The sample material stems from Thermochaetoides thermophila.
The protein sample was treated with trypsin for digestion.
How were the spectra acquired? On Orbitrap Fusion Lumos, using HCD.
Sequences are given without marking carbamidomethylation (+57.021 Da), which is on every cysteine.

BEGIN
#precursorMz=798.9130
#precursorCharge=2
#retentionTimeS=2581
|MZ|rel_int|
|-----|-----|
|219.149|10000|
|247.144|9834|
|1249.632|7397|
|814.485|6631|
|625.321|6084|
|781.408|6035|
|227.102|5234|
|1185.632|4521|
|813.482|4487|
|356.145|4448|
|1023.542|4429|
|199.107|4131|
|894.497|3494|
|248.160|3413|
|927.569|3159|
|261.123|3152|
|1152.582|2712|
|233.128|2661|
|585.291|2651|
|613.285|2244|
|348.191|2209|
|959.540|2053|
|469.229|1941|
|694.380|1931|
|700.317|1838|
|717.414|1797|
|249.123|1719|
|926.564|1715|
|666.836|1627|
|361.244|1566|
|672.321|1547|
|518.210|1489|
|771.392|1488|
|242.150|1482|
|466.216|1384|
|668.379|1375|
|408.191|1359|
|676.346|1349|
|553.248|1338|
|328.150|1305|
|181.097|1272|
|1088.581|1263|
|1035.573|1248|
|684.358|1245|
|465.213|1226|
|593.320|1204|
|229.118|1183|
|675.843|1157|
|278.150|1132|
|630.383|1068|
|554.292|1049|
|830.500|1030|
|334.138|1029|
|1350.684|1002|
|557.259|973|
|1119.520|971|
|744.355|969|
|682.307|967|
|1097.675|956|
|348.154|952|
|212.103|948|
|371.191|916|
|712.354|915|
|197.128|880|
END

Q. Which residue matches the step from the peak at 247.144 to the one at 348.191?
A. The observed gap, 101.047, agrees with the residue mass of threonine (T), 101.048.

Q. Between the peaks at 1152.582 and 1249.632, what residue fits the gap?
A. The residue mass of proline (P) is 97.053, which matches the gap of 97.050.

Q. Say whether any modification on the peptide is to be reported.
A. Yes, specifically oxidation on M10.

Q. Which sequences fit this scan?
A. VFTPEEISSM[Oxidation]VLTK - 0.99

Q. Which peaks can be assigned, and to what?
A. 181.097 int TP-H2O, 199.107 int TP, 219.149 a2, 227.102 int PE, 247.144 b2, 248.160 y2, 249.123 int FT, 328.150 int TPE, 348.191 b3, 356.145 int PEE, 361.244 y3, 469.229 int PEEI, 593.320 y11-CH4SO^2, 625.321 y11^2, 630.383 y6-CH4SO, 666.836 y12-H2O^2, 675.843 y12^2, 676.346 y12^2 iso1, 694.380 y6, 717.414 y7-CH4SO, 781.408 y7, 830.500 y8-CH4SO, 894.497 y8, 959.540 y9-CH4SO, 1023.542 y9, 1088.581 y10-CH4SO, 1152.582 y10, 1185.632 y11-CH4SO, 1249.632 y11, 1350.684 y12
Likely co-fragmented peptide: AAVEEGILPGGGTALIK, charge 2, m/z 798.45; its peaks: 242.150 b3, 371.191 b4, 557.259 b6, 813.482 y9, 926.564 y10